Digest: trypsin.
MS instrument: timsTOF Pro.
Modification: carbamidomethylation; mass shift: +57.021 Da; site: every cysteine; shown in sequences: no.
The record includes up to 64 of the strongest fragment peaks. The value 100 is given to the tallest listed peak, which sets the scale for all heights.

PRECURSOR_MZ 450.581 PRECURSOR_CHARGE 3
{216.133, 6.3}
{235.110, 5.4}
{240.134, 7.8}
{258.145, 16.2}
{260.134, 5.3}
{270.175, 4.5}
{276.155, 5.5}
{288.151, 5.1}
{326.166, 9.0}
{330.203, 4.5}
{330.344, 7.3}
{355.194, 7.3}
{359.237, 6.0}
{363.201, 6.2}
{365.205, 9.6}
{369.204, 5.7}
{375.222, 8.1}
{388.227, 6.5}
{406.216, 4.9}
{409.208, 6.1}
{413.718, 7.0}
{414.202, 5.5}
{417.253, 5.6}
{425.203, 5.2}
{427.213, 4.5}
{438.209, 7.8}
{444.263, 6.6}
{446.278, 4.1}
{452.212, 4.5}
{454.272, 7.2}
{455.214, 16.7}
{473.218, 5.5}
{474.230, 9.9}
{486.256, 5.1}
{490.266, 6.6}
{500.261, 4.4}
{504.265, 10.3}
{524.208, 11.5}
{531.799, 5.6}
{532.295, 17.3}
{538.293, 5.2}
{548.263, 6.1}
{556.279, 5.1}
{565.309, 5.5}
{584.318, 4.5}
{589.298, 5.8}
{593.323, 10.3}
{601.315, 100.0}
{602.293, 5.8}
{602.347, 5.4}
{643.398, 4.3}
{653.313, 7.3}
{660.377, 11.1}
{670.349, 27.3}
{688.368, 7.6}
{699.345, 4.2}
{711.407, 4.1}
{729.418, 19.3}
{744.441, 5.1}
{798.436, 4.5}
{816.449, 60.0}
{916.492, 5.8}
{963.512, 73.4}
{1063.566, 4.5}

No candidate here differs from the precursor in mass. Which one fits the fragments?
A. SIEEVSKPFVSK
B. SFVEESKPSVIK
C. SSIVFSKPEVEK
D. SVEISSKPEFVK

Choice C, SSIVFSKPEVEK.

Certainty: 99%
Labelled peaks: 276.155 y_2+ | 375.222 y_3+ | 504.265 y_4+ | 601.315 y_5+ | 729.418 y_6+ | 365.205 y_6++ | 816.449 y_7+ | 963.512 y_8+ | 531.799 y_9++ | 288.151 b_3+ | 258.145 y_2-H2O+ | 486.256 y_4-H2O+ | 711.407 y_6-H2O+ | 798.436 y_7-H2O+ | 593.323 b_11-H2O++ | 216.133 internal SK | 355.194 internal KPE | 363.201 internal FSK | 455.214 internal PEVE